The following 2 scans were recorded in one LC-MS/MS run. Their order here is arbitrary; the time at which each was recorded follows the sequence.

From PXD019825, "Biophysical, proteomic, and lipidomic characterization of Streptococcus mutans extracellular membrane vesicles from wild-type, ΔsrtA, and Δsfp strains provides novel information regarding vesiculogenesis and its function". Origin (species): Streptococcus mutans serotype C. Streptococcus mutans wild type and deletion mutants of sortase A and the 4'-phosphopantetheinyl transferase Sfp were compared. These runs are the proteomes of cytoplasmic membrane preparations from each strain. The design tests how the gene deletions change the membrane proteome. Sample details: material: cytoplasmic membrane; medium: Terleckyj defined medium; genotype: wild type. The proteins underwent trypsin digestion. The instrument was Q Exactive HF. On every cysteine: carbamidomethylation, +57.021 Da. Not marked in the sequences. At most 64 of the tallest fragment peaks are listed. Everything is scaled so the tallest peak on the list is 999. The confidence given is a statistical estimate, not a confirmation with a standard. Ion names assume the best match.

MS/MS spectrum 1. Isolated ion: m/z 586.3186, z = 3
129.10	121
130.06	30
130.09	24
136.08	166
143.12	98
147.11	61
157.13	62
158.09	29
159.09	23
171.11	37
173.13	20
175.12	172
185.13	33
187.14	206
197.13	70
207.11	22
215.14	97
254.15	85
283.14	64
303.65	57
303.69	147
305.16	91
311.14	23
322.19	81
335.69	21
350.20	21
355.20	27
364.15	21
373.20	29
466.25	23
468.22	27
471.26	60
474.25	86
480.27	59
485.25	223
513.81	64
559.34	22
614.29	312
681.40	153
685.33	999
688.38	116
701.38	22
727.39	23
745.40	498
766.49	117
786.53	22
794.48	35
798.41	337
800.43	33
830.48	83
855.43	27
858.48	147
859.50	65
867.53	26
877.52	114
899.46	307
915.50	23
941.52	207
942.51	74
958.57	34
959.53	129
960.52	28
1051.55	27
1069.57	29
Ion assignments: 175.12 [y1] | 322.19 [y2] | 485.25 [y3] | 614.29 [y4] | 685.33 [y5] | 798.41 [y6] | 899.46 [y7] | 1069.57 [y9] | 727.39 [y13^2] | 474.25 [b4] | 688.38 [b6] | 745.40 [b7] | 373.20 [b7^2] | 858.48 [b8] | 959.53 [b9] | 480.27 [b9^2] | 158.09 [y1-17] | 305.16 [y2-17] | 468.22 [y3-17] | 1051.55 [y9-18] | 335.69 [b6-18^2] | 681.40 [b7-64] | 794.48 [b8-64] | 941.52 [b9-18] | 942.51 [b9-17] | 471.26 [b9-18^2] | 143.12 [internal-VA-28] | 157.13 [internal-AL-28] | 171.11 [internal-VA] | 185.13 [internal-AL] | 187.14 [internal-LT-28] | 197.13 [internal-LT-18] | 215.14 [internal-LT] | 283.14 [internal-YF-28] | 311.14 [internal-YF] | 364.15 [internal-AEY] | 136.08 [Imm-Y]
Top candidate: M(ox)RVALTGLTIAEYFR
Confidence in the match: 0.99
Retention time: 89.0 min

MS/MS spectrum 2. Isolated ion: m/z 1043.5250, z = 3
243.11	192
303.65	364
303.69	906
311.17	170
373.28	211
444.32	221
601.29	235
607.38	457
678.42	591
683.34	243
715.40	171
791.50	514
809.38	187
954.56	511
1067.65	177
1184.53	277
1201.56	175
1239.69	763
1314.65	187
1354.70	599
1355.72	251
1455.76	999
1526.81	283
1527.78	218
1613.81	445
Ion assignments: 373.28 [y3] | 444.32 [y4] | 607.38 [y5] | 678.42 [y6] | 791.50 [y7] | 954.56 [y8] | 1067.65 [y9] | 1239.69 [y11] | 1354.70 [y12] | 1455.76 [y13] | 1526.81 [y14] | 1613.81 [y15] | 243.11 [b2] | 1201.56 [b11] | 601.29 [b11^2] | 1314.65 [b12] | 683.34 [b6-17] | 1184.53 [b11-17]
Top candidate: QNIKTDGSIEDLSNSATDGDLYIAYALIK
Confidence in the match: 0.99
Retention time: 115.0 min